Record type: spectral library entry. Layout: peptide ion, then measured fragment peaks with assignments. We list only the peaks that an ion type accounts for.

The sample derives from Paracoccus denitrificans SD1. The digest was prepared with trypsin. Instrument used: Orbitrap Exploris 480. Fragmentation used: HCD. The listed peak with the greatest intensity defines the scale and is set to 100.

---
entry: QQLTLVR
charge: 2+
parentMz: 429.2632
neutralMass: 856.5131
mz: [420.258, 601.403, 488.319, 86.097, 240.098, 175.119, 387.271, 274.187, 239.114, 84.045, 101.071, 72.082, 454.229, 215.139, 353.181, 257.124, 729.464, 356.229, 187.144, 566.332, 257.160, 352.198, 712.433, 74.061, 158.092, 583.390, 197.128, 665.398, 584.382, 453.245]
int: [100, 55, 55, 51, 33, 31, 30, 21, 18, 16, 13, 6, 5, 5, 5, 5, 5, 4, 4, 4, 3, 3, 3, 3, 2, 2, 1, 1, 1, 1]
assignment: ["precursor-18(2+)", "y5", "y4", "imm L/I", "b2-17", "y1", "y3", "y2", "b2-18", "imm Q-17", "a1", "imm V", "b4-17", "internal-LT", "b3-17", "b2", "y6", "y6-18(2+)", "internal-LT-28", "b5-18", "y2-17", "b3-18", "y6-17", "imm T", "y1-17", "y5-18", "internal-LT-18", "b6-18", "y5-17", "b4-18"]
How sure: firm, 99%

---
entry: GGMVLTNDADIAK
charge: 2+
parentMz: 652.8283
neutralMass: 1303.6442
mz: [104.053, 246.090, 847.414, 960.498, 345.159, 317.164, 746.367, 1059.565, 517.298, 218.150, 203.121, 218.096, 331.234, 185.165, 632.325, 430.248, 942.484, 446.260, 416.141, 129.102, 147.112, 231.116, 213.159, 458.244, 729.340, 521.279, 215.139, 830.388, 480.751, 471.747, 829.404, 130.086, 444.207, 187.143]
int: [100, 92, 87, 82, 34, 33, 24, 16, 15, 14, 14, 13, 12, 11, 10, 10, 9, 8, 8, 8, 8, 7, 6, 5, 5, 4, 3, 3, 3, 3, 3, 3, 3, 3]
assignment: ["imm M", "b3", "y8", "y9", "b4", "a4", "y7", "y10", "y5", "y2", "internal-MV-28", "a3", "y3", "internal-VL-28", "y6", "a5", "y9-18", "y4", "internal-NDAD", "y1-18", "y1", "internal-MV", "internal-VL", "b5", "y7-17", "y10-18(2+)", "internal-LT", "y8-17", "y9(2+)", "y9-18(2+)", "y8-18", "y1-17", "internal-LTND", "internal-LT-28"]
How sure: firm, 99%

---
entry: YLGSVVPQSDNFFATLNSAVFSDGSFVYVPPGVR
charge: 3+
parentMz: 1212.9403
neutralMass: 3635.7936
mz: [525.314, 787.446, 1526.761, 619.345, 601.335, 624.382, 1379.689, 886.517, 502.266, 520.278, 1033.583, 591.348, 1177.635, 1625.824, 1307.623, 1525.724, 508.290, 689.288, 1292.662, 1454.684, 1897.949, 334.175, 492.279, 1739.859, 2112.054, 421.208, 428.261, 263.139, 1120.619, 403.198]
int: [100, 12, 11, 10, 8, 8, 7, 6, 5, 4, 4, 4, 4, 4, 4, 3, 3, 3, 3, 3, 2, 2, 2, 2, 2, 1, 1, 1, 1, 1]
assignment: ["y5", "y7", "y14", "b6", "b6-18", "y6", "y13", "y8", "b5-18", "b5", "y9", "a6", "y11", "y15", "b12", "b14", "y5-17", "internal-PQSDNF", "y12", "b13", "y18", "b3", "a5", "b16", "y20", "b4", "y4", "internal-VY", "y10", "b4-18"]
How sure: firm, 99%

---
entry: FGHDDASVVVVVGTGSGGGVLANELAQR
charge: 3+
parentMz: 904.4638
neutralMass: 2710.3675
mz: [914.504, 928.415, 1027.484, 801.423, 1184.638, 514.245, 1126.553, 1486.761, 829.346, 464.711, 1328.691, 730.381, 1271.670, 563.780, 1070.594, 374.214, 1225.620, 811.333, 487.299, 1013.572, 1585.831, 1469.752, 1429.737, 1468.751, 303.177, 730.272, 910.402, 616.343, 643.245, 1282.647, 1009.471, 1568.806, 613.314, 734.877, 1567.820, 900.419, 415.177, 457.183, 505.242, 1684.893, 1108.543, 999.492, 897.476, 1098.555, 711.850]
int: [100, 95, 92, 72, 61, 59, 59, 53, 48, 47, 42, 39, 35, 35, 30, 30, 30, 20, 19, 17, 17, 16, 15, 15, 14, 11, 10, 9, 9, 8, 7, 7, 7, 7, 6, 6, 6, 5, 5, 5, 5, 4, 4, 4, 4]
assignment: ["y8", "b9", "b10", "y7", "y12", "b10(2+)", "b11", "y16", "b8", "b9(2+)", "y14", "y6", "y13", "b11(2+)", "y10", "y3", "b12", "b8-18", "y4", "y9", "y17", "y16-18 isotope", "y15", "y16-18", "y2", "b7", "b9-18", "y5", "b6", "b13", "b10-18", "y17-17", "b12(2+)", "y16-18(2+)", "y17-18", "a9", "b8(2+)", "b4", "b10-18(2+)", "y18", "b11-18", "a10", "y8-17", "a11", "b15-18(2+)"]
How sure: firm, 99%

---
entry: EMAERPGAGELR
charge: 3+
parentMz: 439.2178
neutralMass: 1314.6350
mz: [528.283, 492.765, 288.203, 428.243, 699.378, 175.119, 233.095, 102.055, 593.803, 474.263, 602.326, 483.758, 527.293, 104.053, 243.080, 350.192, 357.187, 112.088, 201.086, 545.304, 419.730, 286.148, 753.329, 155.081, 127.087, 519.275, 158.093]
int: [100, 28, 24, 23, 16, 15, 11, 10, 8, 8, 7, 7, 7, 7, 6, 6, 5, 5, 4, 4, 3, 3, 3, 3, 3, 3, 2]
assignment: ["y10(2+)", "y9(2+)", "y2", "y8(2+)", "y7", "y1", "a2", "a1", "y11(2+)", "y4", "y6", "y9-18(2+)", "y5-18", "imm M", "b2-18", "y7(2+)", "internal-AER", "imm R-17", "internal-AE", "y5", "y8-17(2+)", "internal-ER", "b7-18", "internal-PG", "internal-PG-28", "y10-18(2+)", "y1-17"]
How sure: firm, 99%